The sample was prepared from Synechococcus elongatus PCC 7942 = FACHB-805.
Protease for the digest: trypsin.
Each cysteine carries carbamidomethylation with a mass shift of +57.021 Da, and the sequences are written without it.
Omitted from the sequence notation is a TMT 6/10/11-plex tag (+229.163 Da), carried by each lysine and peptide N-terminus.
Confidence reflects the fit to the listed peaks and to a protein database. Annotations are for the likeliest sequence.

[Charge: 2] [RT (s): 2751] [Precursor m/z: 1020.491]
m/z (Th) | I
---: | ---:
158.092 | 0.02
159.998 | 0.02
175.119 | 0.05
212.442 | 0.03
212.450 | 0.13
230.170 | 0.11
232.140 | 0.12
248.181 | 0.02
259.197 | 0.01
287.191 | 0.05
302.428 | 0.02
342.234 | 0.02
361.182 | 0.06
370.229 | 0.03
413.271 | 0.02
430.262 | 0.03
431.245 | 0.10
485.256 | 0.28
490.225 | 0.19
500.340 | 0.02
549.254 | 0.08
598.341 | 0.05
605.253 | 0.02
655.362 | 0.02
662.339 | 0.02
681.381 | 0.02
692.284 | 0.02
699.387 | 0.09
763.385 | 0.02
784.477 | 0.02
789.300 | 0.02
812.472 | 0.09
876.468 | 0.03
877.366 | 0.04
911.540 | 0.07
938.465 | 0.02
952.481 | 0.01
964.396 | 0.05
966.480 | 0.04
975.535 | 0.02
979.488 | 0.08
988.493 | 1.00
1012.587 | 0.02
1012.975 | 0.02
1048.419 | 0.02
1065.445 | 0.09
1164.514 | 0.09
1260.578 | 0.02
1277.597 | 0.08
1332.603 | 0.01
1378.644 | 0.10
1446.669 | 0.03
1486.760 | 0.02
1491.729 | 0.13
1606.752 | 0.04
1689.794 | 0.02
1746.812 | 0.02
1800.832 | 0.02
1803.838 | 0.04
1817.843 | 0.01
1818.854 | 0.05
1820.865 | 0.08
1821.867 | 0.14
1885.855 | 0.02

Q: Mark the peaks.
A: y1 +R at 175.12 | y2 +G at 232.14 | y3 +E at 361.18 | y4 +E at 490.23 | y5 +D at 605.25 | y6 +S at 692.28 | y8 +AN at 877.37 | y9 +S at 964.40 | y10 +T at 1065.45 | y11 +V at 1164.51 | y12 +I at 1277.60 | y13 +T at 1378.64 | y14 +I at 1491.73 | y15 +D at 1606.75 | b1 +G at 287.19 | b3 +M[+15.9949]D at 549.25 | b4 +I at 662.34 | b5 +T at 763.39 | b6 +I at 876.47 | b7 +V at 975.54 | y1-NH3 at 158.09 | y7-NH3 at 789.30 | y10-NH3 at 1048.42 | y12-NH3 at 1260.58 | y16-CH4SO at 1689.79 | b2-CH4SO at 370.23 | b3-CH4SO at 485.26 | b4-CH4SO at 598.34 | b5-CH4SO at 699.39 | b6-CH4SO at 812.47 | b7-CH4SO at 911.54 | b8-CH4SO at 1012.59 | b13-CH4SO at 1486.76 | a1 at 259.20 | p-CH4SO++ at 988.49 | whole tag at 230.17

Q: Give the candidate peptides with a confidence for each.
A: GM[+15.9949]DITIVTSANSDEEGR (very strong)

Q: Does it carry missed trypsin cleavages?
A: No.

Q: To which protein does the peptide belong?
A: Large ribosomal subunit protein uL5 (rplE, Q31L19), residues 150 to 166.